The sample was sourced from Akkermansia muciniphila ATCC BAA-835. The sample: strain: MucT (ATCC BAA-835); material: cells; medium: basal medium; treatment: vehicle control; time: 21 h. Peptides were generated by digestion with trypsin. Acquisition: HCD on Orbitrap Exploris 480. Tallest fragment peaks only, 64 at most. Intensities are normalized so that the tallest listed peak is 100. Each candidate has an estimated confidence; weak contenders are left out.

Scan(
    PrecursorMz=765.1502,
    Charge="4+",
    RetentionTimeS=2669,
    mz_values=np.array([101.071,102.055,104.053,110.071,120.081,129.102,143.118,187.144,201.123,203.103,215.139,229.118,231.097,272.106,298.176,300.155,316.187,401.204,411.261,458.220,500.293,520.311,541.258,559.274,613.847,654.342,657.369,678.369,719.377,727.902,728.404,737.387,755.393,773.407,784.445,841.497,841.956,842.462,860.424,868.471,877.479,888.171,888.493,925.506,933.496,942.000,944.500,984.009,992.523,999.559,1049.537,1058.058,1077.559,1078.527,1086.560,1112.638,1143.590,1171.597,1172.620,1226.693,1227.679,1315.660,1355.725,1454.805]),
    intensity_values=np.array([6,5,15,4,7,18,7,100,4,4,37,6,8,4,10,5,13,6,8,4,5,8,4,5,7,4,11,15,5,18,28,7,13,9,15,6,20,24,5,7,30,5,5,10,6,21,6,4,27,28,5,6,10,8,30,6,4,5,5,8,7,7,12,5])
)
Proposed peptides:
1. TITIADTGIGMTEADLVENLGTIAHSGTKK (99%)
Theoretical neutral mass: 3056.5700 Da
Precursor error: +0.6 ppm
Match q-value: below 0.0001
Source protein: Chaperone protein HtpG (htpG, B2UP42)
Location: 74-103
Taxon: Akkermansia muciniphila
Precursor neutral mass: 3056.572 Da
Stretches of unproven order: T1-I2, I4-T7, G21-T22, S26-K30
Peak annotations: 102.055 imm. E, 104.053 imm. M, 110.071 imm. H, 129.102 y1-H2O, 187.144 a2, 201.123 internal-DL-CO, 203.103 internal-TE-CO, 215.139 b2, 229.118 internal-DL, 231.097 internal-TE, 298.176 b3-H2O, 300.155 internal-IAD, 316.187 b3, 401.204 internal-TIAD, 411.261 b4-H2O, 520.311 y5, 613.847 y12++, 657.369 y6, 678.369 y13++, 727.902 y14++, 728.404 y7, 755.393 b8-H2O, 773.407 b8, 784.445 y15++, 841.497 y8, 841.956 y16++, 842.462 y16++ isotope, 868.471 b9-H2O, 877.479 y17++, 925.506 b10-H2O, 933.496 y18-NH3++, 942.000 y18++, 984.009 y19-NH3++, 992.523 y19++, 999.559 y10, 1049.537 y20-NH3++, 1058.058 y20++, 1077.559 y21-H2O++, 1086.560 y21++, 1112.638 y11, 1171.597 y23++, 1226.693 y12, 1355.725 y13, 1454.805 y14